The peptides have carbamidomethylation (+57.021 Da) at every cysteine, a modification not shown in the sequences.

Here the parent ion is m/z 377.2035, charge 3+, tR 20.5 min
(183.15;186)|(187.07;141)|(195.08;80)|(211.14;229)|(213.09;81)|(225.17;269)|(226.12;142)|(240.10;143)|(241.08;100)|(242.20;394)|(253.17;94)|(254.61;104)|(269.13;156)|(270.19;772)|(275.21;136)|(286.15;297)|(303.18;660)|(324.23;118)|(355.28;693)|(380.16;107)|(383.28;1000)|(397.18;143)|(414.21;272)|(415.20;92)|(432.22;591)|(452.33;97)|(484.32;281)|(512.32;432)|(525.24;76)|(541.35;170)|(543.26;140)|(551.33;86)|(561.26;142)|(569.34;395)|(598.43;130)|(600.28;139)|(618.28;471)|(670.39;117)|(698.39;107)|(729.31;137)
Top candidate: RLLEGEEQR
Estimated probability: 0.99
Modifications: none | Molecular formula: C46H80N16O17 | Theoretical neutral mass: 1128.5887 Da | Share of listed intensity explained: 76% | Observed mass: 1128.589 Da | Residues the ladder does not order: R1-L2, Q8-R9
Assigned peaks:
  187.07 internal EG
  242.20 a2
  253.17 b2-NH3
  270.19 b2
  286.15 y2-NH3
  303.18 y2
  355.28 a3
  383.28 b3
  414.21 y3-H2O
  432.22 y3
  484.32 a4
  512.32 b4
  541.35 a5
  543.26 y4-H2O
  551.33 b5-H2O
  561.26 y4
  569.34 b5
  600.28 y5-H2O
  618.28 y5
  670.39 a6
  698.39 b6
  729.31 y6-H2O

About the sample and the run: Source species: Homo sapiens. Sample conditions: material: cells (anti-HA immunoprecipitate); genotype: empty vector; treatment: GFP control; medium: DMEM high glucose with 10% FBS; extract: anti-HA pull-down, on-bead tryptic digest. Cleavage enzyme: trypsin. The peptide ions were fragmented by HCD; the mass spectrometer was Q Exactive.